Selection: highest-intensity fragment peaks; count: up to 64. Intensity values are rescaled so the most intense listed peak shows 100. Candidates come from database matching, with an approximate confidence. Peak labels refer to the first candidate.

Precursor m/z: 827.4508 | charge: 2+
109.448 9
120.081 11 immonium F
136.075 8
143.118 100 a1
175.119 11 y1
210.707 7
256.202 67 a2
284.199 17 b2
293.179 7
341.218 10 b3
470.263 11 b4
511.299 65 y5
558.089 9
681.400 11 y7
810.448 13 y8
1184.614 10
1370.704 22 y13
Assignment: [Carbamidomethyl]-LLGEFNLEGIPPAAR (medium)

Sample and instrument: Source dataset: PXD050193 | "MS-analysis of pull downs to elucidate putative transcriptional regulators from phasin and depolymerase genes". The analysed material came from Cupriavidus necator H16. Recorded for this sample: strain: Re2058/pCB113 (derived from H16); material: promoter pull-down eluate from crude protein extract; medium: mineral salts medium with canola oil and urea; treatment: promoter DNA pull-down. The proteins had been digested by trypsin. The mass spectrometer used for acquisition was Q Exactive HF. Fragments with a clear isotope pattern were recalculated as singly charged ions.